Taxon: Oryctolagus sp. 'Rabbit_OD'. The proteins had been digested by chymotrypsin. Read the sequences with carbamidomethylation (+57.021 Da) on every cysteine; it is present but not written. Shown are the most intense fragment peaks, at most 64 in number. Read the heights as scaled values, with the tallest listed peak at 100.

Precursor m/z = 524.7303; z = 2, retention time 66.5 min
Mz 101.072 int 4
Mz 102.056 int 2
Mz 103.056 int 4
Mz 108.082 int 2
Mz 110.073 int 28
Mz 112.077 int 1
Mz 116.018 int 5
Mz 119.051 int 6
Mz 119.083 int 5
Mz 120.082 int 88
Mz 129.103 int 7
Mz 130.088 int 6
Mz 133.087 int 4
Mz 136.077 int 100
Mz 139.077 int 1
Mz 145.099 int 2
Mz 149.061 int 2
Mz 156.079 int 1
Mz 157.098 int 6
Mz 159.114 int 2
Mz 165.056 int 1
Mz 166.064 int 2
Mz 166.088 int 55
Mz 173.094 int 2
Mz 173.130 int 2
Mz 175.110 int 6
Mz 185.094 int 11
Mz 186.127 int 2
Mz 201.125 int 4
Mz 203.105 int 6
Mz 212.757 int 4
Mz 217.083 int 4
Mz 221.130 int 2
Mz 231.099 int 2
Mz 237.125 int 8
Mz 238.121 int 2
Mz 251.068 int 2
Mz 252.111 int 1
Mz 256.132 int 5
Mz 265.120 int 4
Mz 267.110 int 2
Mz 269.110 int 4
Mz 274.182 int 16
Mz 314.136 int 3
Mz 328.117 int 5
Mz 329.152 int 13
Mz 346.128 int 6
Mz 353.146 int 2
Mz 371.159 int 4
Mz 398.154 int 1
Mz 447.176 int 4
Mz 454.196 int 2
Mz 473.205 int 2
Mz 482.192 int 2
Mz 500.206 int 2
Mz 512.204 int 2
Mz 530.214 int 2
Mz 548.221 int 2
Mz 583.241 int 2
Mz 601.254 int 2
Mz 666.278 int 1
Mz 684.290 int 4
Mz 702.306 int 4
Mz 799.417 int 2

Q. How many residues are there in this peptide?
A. The peptide is 9 residues long.

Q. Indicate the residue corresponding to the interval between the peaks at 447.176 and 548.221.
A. Measured gap 101.045 versus residue mass 101.048: a match to threonine (T).

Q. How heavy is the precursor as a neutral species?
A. Result 1047.446 Da; calc: (m/z − 1.00728) × 2.

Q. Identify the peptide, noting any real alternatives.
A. TTEDTATYF
Assignment confidence: 0.99
Alternatives: nothing close

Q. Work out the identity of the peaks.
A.
ion	m/z
y1	166.088
y2	329.152
b2	203.105
b4	447.176
b5	548.221
b2-H2O	185.094
b3-H2O	314.136
b5-H2O	530.214
b6-H2O	601.254
b7-H2O	702.306
a2	175.110
TA-CO internal	145.099
TA internal	173.094
DT internal	217.083
TE internal	231.099
TY-CO internal	237.125
TY internal	265.120
TED-H2O internal	328.117
TED internal	346.128
imm E	102.056
imm F	120.082
imm Y	136.077

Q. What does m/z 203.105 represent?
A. The ion b2 gives the peak at m/z 203.105; it corresponds to the first 2 residues (TT), charge 1+.

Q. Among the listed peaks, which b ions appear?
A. b2, b4 and b5.

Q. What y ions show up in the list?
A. y1 and y2.

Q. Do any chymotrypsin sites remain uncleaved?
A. Missed after Y8; count 1.